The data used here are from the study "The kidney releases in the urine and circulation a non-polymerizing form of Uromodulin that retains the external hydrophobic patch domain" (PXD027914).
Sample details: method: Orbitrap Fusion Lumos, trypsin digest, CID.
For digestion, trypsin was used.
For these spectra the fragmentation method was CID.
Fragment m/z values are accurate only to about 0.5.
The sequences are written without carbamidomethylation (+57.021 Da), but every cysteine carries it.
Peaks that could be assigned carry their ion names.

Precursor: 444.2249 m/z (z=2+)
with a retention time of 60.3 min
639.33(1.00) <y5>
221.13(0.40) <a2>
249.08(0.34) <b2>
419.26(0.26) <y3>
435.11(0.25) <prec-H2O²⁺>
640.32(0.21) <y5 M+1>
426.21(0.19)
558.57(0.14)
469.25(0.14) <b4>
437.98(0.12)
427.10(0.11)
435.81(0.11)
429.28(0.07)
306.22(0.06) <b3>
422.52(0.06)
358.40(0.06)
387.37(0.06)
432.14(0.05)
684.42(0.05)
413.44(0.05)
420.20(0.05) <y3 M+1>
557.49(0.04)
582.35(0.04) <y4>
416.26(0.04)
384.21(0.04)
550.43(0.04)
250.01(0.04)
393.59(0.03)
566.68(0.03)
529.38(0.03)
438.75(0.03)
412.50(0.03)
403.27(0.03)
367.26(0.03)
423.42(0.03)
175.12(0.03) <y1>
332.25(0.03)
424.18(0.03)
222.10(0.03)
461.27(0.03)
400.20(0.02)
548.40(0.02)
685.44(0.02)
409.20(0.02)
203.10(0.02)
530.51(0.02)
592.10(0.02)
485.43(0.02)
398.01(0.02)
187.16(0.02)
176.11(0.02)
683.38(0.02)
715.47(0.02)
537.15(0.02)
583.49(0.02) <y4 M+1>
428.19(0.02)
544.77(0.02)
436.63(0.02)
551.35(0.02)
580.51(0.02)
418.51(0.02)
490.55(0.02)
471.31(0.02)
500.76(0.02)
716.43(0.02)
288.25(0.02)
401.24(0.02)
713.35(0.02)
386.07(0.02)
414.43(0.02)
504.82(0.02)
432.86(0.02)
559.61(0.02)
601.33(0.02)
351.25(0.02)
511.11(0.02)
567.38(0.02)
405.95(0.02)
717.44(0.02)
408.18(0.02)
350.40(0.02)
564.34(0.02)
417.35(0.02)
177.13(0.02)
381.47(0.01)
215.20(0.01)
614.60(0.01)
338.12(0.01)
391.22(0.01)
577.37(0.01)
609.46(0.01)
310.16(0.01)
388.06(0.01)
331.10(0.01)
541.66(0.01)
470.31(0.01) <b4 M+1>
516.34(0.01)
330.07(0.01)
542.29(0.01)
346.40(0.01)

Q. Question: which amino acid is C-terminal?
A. R, arginine.

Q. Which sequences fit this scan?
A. TFGYPFR, near certain, 99%